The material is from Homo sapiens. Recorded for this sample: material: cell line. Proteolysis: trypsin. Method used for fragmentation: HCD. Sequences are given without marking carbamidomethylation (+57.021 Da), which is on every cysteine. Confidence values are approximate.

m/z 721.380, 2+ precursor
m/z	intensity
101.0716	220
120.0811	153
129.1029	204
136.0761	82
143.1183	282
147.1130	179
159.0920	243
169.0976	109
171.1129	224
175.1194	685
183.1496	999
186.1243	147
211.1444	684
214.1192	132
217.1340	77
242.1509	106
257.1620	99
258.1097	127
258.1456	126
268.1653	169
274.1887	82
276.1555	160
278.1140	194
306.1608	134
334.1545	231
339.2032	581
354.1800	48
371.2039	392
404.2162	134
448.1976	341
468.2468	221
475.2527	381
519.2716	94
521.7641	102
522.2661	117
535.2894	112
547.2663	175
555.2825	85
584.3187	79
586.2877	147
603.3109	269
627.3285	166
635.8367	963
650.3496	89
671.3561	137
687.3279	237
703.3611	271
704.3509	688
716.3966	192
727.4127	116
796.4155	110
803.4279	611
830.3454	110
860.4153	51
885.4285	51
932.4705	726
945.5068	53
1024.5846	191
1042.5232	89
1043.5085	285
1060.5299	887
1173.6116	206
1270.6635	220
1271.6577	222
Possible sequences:
1. VAPLQESIQAQEK as its M+1 isotope (0.90)
Backbone bonds with an ion: 12 of 12
Protein: Envoplakin (EVPL, Q92817)
Location: 846-858
Species: Homo sapiens
Order not fixed by the main ion series: none
Labelled peaks:
101.0716	220	imm(Q)
120.0811	153	n/a
129.1029	204	y1-H2O
136.0761	82	n/a
143.1183	282	a2
147.1130	179	y1
159.0920	243	n/a
169.0976	109	AP internal
171.1129	224	b2
175.1194	685	n/a
183.1496	999	PL-CO internal
186.1243	147	n/a
211.1444	684	PL internal
214.1192	132	n/a
217.1340	77	n/a
242.1509	106	LQ internal
257.1620	99	n/a
258.1097	127	QE internal
258.1456	126	y2-H2O
268.1653	169	b3
274.1887	82	n/a
276.1555	160	y2
278.1140	194	n/a
306.1608	134	n/a
334.1545	231	n/a
339.2032	581	PLQ internal
354.1800	48	n/a
371.2039	392	n/a
404.2162	134	y3
448.1976	341	n/a
468.2468	221	PLQE internal
475.2527	381	y4
519.2716	94	n/a
521.7641	102	y9-H2O++
522.2661	117	y9-H2O++ M+1
535.2894	112	n/a
547.2663	175	n/a
555.2825	85	PLQES internal
584.3187	79	n/a
586.2877	147	y5-NH3
603.3109	269	y5
627.3285	166	y11-NH3++
635.8367	963	y11++
650.3496	89	n/a
671.3561	137	y12++
687.3279	237	n/a
703.3611	271	n/a
704.3509	688	n/a
716.3966	192	y6
727.4127	116	n/a
796.4155	110	n/a
803.4279	611	y7
830.3454	110	n/a
860.4153	51	n/a
885.4285	51	n/a
932.4705	726	y8
945.5068	53	n/a
1024.5846	191	n/a
1042.5232	89	y9-H2O
1043.5085	285	y9-NH3
1060.5299	887	y9
1173.6116	206	y10
1270.6635	220	y11
1271.6577	222	y11 M+1